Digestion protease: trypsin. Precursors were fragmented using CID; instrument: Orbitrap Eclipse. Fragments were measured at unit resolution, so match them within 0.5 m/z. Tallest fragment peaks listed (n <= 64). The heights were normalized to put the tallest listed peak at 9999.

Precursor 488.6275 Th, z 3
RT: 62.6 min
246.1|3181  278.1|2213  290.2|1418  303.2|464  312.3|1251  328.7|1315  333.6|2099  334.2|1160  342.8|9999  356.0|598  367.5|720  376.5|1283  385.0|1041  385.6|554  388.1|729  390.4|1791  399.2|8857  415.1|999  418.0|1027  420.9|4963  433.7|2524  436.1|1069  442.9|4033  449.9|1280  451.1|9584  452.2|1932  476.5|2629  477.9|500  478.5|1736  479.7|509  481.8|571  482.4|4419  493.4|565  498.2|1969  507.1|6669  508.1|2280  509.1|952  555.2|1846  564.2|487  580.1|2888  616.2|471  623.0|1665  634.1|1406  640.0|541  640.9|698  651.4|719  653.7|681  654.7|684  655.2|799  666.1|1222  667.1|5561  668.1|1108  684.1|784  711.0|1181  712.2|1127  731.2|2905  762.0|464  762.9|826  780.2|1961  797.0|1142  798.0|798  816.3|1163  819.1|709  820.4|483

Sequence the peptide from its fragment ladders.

Precursor m/z 488.6275 at 3+ works out to 1462.861 Da neutral mass.

For the y series, read from the C-terminus and start from water plus a proton (19.018):
y1 451.1: +432.1 = K(+304.21)
y2 580.1: +129.0 = E
y3 667.1: +87.0 = S
y4 780.2: +113.1 = L/I
Gap between the last y ion and the whole peptide (MH+): 683.7 = an open gap

The b series is read from the N-terminus and starts from a proton (1.007):
b1 418.0: +417.0 = L/I with the terminal +304.21
b2 555.2: +137.2 = H
b3 684.1: +128.9 = E

The matched peptide is (+304.21)-IHELSEK(+304.21), calculated mass 1462.864 Da. Telling L from I takes more than these masses.

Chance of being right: 0.98
Peaks accounted for:
342.8 b3^2
451.1 y1
399.2 b4^2
507.1 b6^2
667.1 y3
482.4 p-H2O^3
442.9 b5^2
580.1 y2
433.7 b5-H2O^2
278.1 b2^2
498.2 b6-H2O^2
780.2 y4
452.2 y1 M+1
555.2 b2
334.2 y3^2
668.1 y3 M+1
418.0 b1
684.1 b3